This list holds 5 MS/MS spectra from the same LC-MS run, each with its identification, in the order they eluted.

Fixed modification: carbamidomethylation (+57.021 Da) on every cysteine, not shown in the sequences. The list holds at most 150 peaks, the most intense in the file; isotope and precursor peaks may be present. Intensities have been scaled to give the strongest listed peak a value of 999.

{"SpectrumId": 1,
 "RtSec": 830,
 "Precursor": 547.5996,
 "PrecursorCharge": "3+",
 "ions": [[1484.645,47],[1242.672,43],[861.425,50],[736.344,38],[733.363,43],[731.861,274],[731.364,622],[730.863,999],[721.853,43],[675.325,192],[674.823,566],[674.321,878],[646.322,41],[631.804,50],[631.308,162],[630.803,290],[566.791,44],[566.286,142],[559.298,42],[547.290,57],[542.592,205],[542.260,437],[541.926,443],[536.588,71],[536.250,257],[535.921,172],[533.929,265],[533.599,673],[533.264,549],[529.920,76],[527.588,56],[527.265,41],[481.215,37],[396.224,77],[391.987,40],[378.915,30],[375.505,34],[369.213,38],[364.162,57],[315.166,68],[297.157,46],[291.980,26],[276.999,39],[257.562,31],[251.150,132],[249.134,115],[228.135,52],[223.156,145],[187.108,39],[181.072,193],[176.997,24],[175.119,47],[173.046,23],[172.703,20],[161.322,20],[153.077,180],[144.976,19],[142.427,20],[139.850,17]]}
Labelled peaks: y(1) at 175.119, y(4) at 559.298, y(5) at 646.322, y(6) at 733.363, y(8) at 861.425, y(10)++ at 566.286, y(11)++ at 630.803, y(12)++ at 674.321, y(13)++ at 730.863, b(1) at 181.072, y(13)-H2O++ at 721.853, a(1) at 153.077, parent-NH3+++ at 541.926, parent-NH3+++ isotope at 542.260, parent-NH3+++ 2nd isotope at 542.592, y(10)++ isotope at 566.791, y(11)++ isotope at 631.308, y(12)++ isotope at 674.823, y(12)++ 2nd isotope at 675.325, y(13)++ isotope at 731.364, y(13)++ 2nd isotope at 731.861
Leading candidate: [Carbamyl]-HLSENRGASSQQQR - very high, 99%

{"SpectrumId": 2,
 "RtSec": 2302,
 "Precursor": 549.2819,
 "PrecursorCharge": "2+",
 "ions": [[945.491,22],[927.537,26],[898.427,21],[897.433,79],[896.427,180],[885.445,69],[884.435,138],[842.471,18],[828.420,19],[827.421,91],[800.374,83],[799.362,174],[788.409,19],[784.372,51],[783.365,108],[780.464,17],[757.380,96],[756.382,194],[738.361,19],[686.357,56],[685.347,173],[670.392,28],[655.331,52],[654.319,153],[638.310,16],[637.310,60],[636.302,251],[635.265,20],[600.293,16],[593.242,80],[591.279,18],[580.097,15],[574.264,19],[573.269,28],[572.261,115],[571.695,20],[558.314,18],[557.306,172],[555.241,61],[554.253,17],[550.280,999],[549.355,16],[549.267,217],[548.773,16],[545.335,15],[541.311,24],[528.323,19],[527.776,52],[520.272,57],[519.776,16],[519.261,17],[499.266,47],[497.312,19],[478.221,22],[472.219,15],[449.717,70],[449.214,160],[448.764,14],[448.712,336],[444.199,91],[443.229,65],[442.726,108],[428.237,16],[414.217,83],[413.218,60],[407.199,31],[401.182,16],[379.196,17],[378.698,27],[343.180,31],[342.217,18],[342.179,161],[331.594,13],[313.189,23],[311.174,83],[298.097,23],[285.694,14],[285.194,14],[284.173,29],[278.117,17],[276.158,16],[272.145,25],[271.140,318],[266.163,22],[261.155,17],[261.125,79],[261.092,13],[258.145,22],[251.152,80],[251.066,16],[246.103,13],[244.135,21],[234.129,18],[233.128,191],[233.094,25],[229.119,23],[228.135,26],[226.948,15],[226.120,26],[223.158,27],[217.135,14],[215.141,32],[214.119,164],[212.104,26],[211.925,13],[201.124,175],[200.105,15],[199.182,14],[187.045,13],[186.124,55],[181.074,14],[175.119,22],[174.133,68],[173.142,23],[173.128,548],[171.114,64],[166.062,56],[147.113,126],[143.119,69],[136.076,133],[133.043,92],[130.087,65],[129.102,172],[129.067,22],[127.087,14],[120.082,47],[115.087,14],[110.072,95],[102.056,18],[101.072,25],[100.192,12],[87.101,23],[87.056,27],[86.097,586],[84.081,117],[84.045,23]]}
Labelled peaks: y(1) at 147.113, y(2) at 284.173, y(3) at 444.199, y(4) at 572.261, y(5) at 685.347, y(6) at 756.382, y(6)++ at 378.698, y(7) at 827.421, y(7)++ at 414.217, y(8) at 884.435, y(8)++ at 442.726, y(9)++ at 499.266, b(2) at 214.119, b(3) at 271.140, b(4) at 342.179, b(5) at 413.218, y(1)-H2O at 129.102, y(1)-NH3 at 130.087, y(2)-H2O at 266.163, y(4)-H2O at 554.253, y(4)-NH3 at 555.241, a(2) at 186.124, internal GAA at 200.105, internal AIQ at 313.189, imm(Q-NH3) at 84.045, imm(K-NH3) at 84.081, imm(L/I) at 86.097, imm(Q) at 101.072, imm(H) at 110.072, imm(C(cam)) at 133.043, imm(L/I) isotope at 87.101, b(3) isotope at 272.145, b(4) isotope at 343.180, y(6)++ isotope at 379.196, y(8)++ isotope at 443.229, y(4) isotope at 573.269, y(6) isotope at 757.380, y(7) isotope at 828.420, y(8) isotope at 885.445
Leading candidate: [Carbamyl]-GLGAAIQCHK - very high, 99%

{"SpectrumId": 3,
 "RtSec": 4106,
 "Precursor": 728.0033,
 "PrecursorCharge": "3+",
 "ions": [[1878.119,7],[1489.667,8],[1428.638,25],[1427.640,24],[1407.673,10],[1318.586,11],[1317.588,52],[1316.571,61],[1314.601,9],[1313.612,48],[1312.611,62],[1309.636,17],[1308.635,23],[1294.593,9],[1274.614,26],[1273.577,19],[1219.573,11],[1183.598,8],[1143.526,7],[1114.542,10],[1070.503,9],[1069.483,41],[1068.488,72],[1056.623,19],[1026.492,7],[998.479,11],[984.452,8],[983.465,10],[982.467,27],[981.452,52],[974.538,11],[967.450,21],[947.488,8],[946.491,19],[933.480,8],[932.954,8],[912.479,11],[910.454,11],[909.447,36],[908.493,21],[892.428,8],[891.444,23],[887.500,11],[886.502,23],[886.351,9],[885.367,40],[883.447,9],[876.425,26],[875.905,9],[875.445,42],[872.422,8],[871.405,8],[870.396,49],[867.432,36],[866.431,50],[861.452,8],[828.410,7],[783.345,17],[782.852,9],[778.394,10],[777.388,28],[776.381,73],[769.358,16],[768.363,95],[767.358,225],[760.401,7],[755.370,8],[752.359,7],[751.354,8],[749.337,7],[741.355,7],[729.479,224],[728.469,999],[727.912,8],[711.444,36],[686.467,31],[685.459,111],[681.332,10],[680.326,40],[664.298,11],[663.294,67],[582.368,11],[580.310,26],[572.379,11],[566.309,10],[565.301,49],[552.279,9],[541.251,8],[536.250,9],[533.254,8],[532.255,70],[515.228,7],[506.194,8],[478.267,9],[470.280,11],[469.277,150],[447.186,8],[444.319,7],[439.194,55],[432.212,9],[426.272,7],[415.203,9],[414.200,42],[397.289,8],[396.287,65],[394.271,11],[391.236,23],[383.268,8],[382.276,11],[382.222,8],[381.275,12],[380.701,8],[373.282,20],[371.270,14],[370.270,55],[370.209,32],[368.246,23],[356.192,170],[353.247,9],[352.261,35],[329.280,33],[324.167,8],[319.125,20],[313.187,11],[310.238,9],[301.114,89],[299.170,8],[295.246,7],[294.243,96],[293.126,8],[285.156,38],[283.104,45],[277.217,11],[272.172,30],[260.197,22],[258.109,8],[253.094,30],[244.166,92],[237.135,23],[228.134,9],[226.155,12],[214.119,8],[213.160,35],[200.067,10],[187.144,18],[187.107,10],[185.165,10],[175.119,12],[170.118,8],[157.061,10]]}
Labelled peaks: y(2) at 244.166, y(3) at 391.236, y(4) at 478.267, y(5) at 565.301, y(6) at 680.326, y(7) at 767.358, y(8) at 866.431, y(9) at 981.452, y(10) at 1068.488, y(12) at 1312.611, y(13) at 1427.640, y(14)++ at 782.852, y(16)++ at 875.905, y(19)++ at 1026.492, b(3) at 319.125, b(4) at 432.212, b(7) at 755.370, b(8) at 870.396, b(9) at 967.450, b(12) at 1316.571, y(2)-H2O at 226.155, y(6)-NH3 at 663.294, y(7)-H2O at 749.337, y(12)-H2O at 1294.593, b(2)-H2O at 200.067, b(3)-H2O at 301.114, b(4)-H2O at 414.200, internal SVH at 324.167, internal SVHD at 439.194, internal DPFS at 447.186, b(4)-H2O isotope at 415.203, y(5) isotope at 566.309, y(6)-NH3 isotope at 664.298, y(6) isotope at 681.332, y(7) isotope at 768.363, y(8) isotope at 867.432, b(8) isotope at 871.405, y(10) isotope at 1069.483, y(12) isotope at 1313.612, y(13) isotope at 1428.638
Leading candidate: [Carbamyl]-SSTISVHDPFSDVSDSSFPK - very high, 99%
Looks chimeric with: PGTLPNPTMPGSSAVLMPMER (3+, m/z 728.37): y(1) at 175.119, y(4) at 532.255, b(6) at 580.310, y(6) at 776.381, y(7) at 875.445, b(9) at 909.447, y(8) at 946.491, b(14) at 1308.635

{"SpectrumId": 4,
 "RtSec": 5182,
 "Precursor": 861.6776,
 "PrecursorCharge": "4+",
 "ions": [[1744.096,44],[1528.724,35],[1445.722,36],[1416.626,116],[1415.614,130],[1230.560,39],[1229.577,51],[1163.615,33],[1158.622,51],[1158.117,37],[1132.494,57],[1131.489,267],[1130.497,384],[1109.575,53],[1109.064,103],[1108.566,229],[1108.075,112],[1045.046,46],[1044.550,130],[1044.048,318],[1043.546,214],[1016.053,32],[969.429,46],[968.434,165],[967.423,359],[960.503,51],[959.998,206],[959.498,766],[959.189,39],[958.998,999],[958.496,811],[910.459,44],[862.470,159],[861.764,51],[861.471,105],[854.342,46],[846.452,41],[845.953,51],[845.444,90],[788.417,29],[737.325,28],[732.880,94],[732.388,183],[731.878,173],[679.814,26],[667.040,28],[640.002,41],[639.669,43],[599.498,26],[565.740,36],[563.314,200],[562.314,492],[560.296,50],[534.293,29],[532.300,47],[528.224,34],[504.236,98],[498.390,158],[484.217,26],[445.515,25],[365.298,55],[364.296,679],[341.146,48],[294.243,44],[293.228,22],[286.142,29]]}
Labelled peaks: y(12)++ at 731.878, y(13)++ at 788.417, y(14)++ at 845.444, y(16)++ at 958.496, y(18)++ at 1043.546, y(19)++ at 1108.075, b(4) at 528.224, b(7) at 854.342, b(8) at 967.423, b(8)++ at 484.217, b(9) at 1130.497, b(9)++ at 565.740, b(10) at 1229.577, b(11)++ at 679.814, b(12) at 1415.614, b(13) at 1528.724, y(12)-NH3 at 1445.722, internal VEG at 286.142, internal PEN at 341.146, y(14)++ isotope at 845.953, y(14)++ 2nd isotope at 846.452, y(16)++ isotope at 958.998, y(16)++ 2nd isotope at 959.498, y(16)++ 3rd isotope at 959.998, b(8) isotope at 968.434, b(8) 2nd isotope at 969.429, y(18)++ isotope at 1044.048, y(18)++ 2nd isotope at 1044.550, y(18)++ 3rd isotope at 1045.046, b(12) isotope at 1416.626
Leading candidate: [Carbamyl]-FEAHPNDLYVEGLPENIPFRSPSWYGIPR - high, 90%

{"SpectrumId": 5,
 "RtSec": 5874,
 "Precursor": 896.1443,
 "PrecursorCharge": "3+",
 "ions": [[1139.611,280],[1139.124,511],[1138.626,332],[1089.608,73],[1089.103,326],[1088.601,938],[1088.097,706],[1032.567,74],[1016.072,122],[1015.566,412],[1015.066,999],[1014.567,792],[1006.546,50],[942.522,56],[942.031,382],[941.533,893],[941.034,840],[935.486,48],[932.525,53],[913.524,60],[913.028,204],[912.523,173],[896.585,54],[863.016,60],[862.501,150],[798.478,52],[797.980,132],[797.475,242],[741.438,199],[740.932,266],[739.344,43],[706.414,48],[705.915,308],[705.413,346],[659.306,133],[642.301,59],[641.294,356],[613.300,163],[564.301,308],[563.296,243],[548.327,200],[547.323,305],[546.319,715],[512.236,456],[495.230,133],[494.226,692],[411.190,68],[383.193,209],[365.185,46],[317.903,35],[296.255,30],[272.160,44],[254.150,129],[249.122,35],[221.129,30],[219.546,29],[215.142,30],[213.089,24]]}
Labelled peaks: y(12)++ at 705.413, y(13)++ at 740.932, y(14)++ at 797.475, y(16)++ at 912.523, y(17)++ at 941.034, y(18)++ at 1014.567, y(19)++ at 1088.097, y(20)++ at 1138.626, b(4) at 411.190, b(5) at 512.236, b(6) at 659.306, y(17)-NH3++ at 932.525, b(5)-H2O at 494.226, b(6)-H2O at 641.294, a(2) at 213.089, a(4) at 383.193, internal TF-CO at 221.129, internal TF at 249.122, internal GLT-H2O at 254.150, internal GLT at 272.160, b(5)-H2O isotope at 495.230, b(6)-H2O isotope at 642.301, y(12)++ isotope at 705.915, y(12)++ 2nd isotope at 706.414, y(13)++ isotope at 741.438, y(14)++ isotope at 797.980, y(14)++ 2nd isotope at 798.478, y(16)++ isotope at 913.028, y(16)++ 2nd isotope at 913.524, y(17)++ isotope at 941.533, y(17)++ 2nd isotope at 942.031, y(18)++ isotope at 1015.066, y(18)++ 2nd isotope at 1015.566, y(18)++ 3rd isotope at 1016.072, y(19)++ isotope at 1088.601, y(19)++ 2nd isotope at 1089.103, y(19)++ 3rd isotope at 1089.608, y(20)++ isotope at 1139.124
Leading candidate: [Gln->pyro-Glu]-QEGLTFFGTELAPVRQQELASLLR - high, 90%

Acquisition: Sample organism: Homo sapiens. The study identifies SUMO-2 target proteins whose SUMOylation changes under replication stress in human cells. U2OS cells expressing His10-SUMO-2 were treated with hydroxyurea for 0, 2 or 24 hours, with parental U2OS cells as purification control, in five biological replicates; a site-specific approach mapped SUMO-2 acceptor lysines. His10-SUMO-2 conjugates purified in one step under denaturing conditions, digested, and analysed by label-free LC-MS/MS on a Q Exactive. Recorded for this sample: strain: U2OS; treatment: hydroxyurea; time: 24 h; extract: His10-SUMO-2 conjugate purification (denaturing). enzyme=trypsin. These are HCD spectra.